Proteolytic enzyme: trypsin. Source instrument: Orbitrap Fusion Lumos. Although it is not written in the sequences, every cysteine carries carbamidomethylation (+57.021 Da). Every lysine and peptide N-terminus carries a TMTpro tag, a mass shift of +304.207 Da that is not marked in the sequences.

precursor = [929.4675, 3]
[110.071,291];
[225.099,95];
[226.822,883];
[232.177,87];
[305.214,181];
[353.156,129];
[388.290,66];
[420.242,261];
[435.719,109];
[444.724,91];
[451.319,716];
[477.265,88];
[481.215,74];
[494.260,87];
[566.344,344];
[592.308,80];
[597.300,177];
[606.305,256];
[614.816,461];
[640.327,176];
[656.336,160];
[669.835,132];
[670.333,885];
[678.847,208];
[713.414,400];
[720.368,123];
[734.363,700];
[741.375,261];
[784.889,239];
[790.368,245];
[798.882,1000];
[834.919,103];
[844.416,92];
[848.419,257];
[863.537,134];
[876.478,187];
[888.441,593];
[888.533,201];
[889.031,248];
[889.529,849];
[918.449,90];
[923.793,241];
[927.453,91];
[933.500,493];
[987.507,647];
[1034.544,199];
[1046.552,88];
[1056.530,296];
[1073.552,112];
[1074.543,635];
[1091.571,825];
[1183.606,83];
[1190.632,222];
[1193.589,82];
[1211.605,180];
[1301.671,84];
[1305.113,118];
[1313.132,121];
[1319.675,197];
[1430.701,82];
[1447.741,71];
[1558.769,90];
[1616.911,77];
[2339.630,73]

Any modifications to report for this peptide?
Negative.

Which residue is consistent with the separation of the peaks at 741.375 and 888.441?
Observed 147.066, residue mass 147.068, matched to phenylalanine (F).

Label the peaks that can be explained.
y1 +K = 451.319 | y2 +D = 566.344 | y3 +F = 713.414 | y4 +Y = 876.478 | y5 +G = 933.500 | y6 +T = 1034.544 | y7 +G = 1091.571 | y8 +V = 1190.632 | y9 +E = 1319.675 | y10 +Q = 1447.741 | b1 +D = 420.242 | b2 +G = 477.265 | b3 +Y = 640.327 | b4 +T = 741.375 | b5 +F = 888.441 | b6 +V = 987.507 | b7 +S = 1074.543 | b8 +H = 1211.605 | b8^2 = 606.305 | b9^2 +Q = 670.333 | b10^2 +Q = 734.363 | b11^2 +E = 798.882 | b12^2 +V = 848.419 | b14^2 +GT = 927.453 | y7-18 = 1073.552 | y9-18 = 1301.671 | y10-17 = 1430.701 | y11-17 = 1558.769 | b7-18 = 1056.530 | b8-18 = 1193.589 | b8-18^2 = 597.300 | b11-17^2 = 790.368 | b14-18^2 = 918.449 | a7 = 1046.552 | a8 = 1183.606 | parent-17^3 = 923.793 | internal SH = 225.099 | internal SHQ = 353.156 | internal SHQQ = 481.215 | imm(H) = 110.071 | tag ion = 305.214

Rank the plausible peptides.
* DGYTFVSHQQEVGTGYFDK (confident, 99%)

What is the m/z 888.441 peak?
m/z 888.441 represents b5, namely the first 5 residues (DGYTF), charge 1+.